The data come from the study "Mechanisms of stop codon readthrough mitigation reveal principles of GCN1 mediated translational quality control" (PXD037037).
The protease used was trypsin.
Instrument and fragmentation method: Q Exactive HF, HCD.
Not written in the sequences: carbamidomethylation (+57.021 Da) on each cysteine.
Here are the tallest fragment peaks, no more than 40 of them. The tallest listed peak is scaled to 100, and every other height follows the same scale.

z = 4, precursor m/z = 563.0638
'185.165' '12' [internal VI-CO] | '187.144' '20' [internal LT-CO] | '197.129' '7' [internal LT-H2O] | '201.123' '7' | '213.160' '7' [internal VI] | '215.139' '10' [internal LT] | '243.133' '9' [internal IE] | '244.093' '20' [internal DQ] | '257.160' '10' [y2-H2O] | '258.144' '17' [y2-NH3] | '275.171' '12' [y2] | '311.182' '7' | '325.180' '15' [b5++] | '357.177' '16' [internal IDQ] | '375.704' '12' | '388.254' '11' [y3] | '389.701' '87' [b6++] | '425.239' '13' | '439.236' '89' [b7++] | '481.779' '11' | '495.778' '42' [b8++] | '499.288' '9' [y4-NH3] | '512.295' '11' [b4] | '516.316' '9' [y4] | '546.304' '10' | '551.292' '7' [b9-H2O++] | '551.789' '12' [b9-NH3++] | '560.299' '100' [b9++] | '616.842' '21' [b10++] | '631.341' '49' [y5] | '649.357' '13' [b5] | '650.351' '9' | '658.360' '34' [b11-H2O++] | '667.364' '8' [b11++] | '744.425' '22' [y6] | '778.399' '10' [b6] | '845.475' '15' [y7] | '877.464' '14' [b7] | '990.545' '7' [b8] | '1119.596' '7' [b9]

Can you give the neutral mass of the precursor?
Multiplying (m/z − 1.00728) by 4 gives a neutral mass of 2248.226 Da.

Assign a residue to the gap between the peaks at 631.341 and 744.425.
The step is 113.084; leucine or isoleucine (L/I) has residue mass 113.084 and matches it.

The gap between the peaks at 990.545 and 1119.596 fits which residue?
Between the peaks lies a gap of 129.051, matching glutamate (E), for which the residue mass is 129.043.

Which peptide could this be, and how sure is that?
QRVQHEVIELTATIDQLQK
Certainty: 99%
Also possible: none in contention

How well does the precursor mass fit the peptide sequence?
Calc. m/z 563.0617, error +3.8 ppm.

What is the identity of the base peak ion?
The signal at m/z 560.299 corresponds to b9++, namely the first 9 residues (QRVQHEVIE), charge 2+.

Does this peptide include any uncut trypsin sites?
Cleavage was missed after R2, for a total of 1.

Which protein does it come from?
Paramyosin (unc-15, P10567, Caenorhabditis elegans), residues 149 to 167.